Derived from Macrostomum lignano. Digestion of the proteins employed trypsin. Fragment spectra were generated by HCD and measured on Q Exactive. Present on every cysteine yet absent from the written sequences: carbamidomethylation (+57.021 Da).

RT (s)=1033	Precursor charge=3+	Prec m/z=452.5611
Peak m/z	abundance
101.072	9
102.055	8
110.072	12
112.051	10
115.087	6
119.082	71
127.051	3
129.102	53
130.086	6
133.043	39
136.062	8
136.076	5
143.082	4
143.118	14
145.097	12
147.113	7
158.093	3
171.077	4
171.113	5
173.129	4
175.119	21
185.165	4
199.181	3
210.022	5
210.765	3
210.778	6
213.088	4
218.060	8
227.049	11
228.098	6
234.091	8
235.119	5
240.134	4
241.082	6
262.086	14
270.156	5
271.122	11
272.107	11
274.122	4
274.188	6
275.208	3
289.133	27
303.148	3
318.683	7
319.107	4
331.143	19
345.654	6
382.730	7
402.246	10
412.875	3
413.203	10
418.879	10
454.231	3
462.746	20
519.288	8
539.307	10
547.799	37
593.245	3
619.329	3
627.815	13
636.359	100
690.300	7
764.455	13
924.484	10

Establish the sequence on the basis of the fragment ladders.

From precursor m/z 452.5611 and charge 3+, the neutral mass comes to 1354.661 Da.

y ladder from the C-terminus, baseline water + proton = 19.018:
y1 175.119: +156.101 = R
y2 274.188: +99.069 = V
y3 402.246: +128.058 = Q
y4 539.307: +137.061 = H
y5 636.359: +97.052 = P
y6 764.455: +128.096 = K
y7 924.484: +160.029 = C(+57.02)
From: last y ion; to: whole peptide (MH+); difference: 431.18 = an unresolved gap

b-ion series, N-terminus onward, starting at 1.007 (a proton):
b2 262.086: +261.079 = a gap that fits C(+57.02) + T, or M(+15.99) + N (order open)
b3 319.107: +57.021 = G

The complement of y 924.484 lies 113.09 from b 319.107: L/I

That gives [261.079 Da]GLCKPHQVR; these steps do not settle the rest. L = Leu or Ile.

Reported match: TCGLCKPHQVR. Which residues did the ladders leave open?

- TC(cam): calculated 261.078, observed 261.079
Peptide mass: 1354.660 Da (calculated).

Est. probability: 99%
Labelled peaks: 175.119: y1 | 274.188: y2 | 402.246: y3 | 539.307: y4 | 270.156: y4++ | 636.359: y5 | 318.683: y5++ | 764.455: y6 | 382.730: y6++ | 924.484: y7 | 462.746: y7++ | 519.288: y8++ | 547.799: y9++ | 627.815: y10++ | 418.879: y10+++ | 262.086: b2 | 319.107: b3 | 158.093: y1-NH3 | 619.329: y5-NH3 | 454.231: y7-NH3++ | 234.091: a2 | 143.118: internal GL-CO | 171.113: internal GL | 218.060: internal CG | 235.119: internal PH | 274.122: internal LC | 289.133: internal CK | 331.143: internal CGL | 101.072: immonium Q | 110.072: immonium H | 133.043: immonium C(cam)